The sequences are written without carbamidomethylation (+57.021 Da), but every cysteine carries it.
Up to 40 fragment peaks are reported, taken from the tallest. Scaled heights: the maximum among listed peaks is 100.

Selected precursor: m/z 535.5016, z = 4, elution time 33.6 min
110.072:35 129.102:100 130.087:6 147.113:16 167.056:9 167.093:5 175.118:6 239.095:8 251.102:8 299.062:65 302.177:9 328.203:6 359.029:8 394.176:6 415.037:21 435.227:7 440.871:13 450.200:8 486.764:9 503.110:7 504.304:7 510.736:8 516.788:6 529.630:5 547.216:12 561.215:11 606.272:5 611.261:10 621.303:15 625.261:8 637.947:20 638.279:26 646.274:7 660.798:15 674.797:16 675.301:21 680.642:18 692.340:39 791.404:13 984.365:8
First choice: VKCYRCGETGHVAINCSK
Confidence: 90%
Cleavages seen: 8 of 17
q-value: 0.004
Protein match: CCHC-type zinc finger nucleic acid binding protein (CNBP, P62633)
Observed mass: 2137.977 Da
Residues whose order the peaks leave open: C3-G10, I14-N15, C16-S17
Ion assignments: 110.072 imm H; 129.102 y_1-H2O; 130.087 y_1-NH3; 147.113 y_1; 394.176 y_3; 450.200 b_11³⁺; 510.736 y_17⁴⁺; 606.272 b_10²⁺; 621.303 y_5; 637.947 y_16³⁺; 638.279 y_16³⁺ isotope; 674.797 b_11²⁺; 675.301 b_11²⁺ isotope; 680.642 y_17³⁺; 692.340 y_6; 791.404 y_7

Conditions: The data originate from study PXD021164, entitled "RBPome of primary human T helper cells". The analysed material came from Homo sapiens. The study maps RNA-binding proteins (the RBPome) of primary T helper cells by UV crosslinking followed by oligo-dT RNA interactome capture and orthogonal organic phase separation. This human RNA interactome capture subset compares UV-crosslinked with non-crosslinked CD4+ T cell blasts cultured under TH0 conditions from separate donors, plus one induced regulatory T cell sample. Proteolytic enzyme: trypsin. The peptide ions were fragmented by HCD; the mass spectrometer was Q Exactive HF.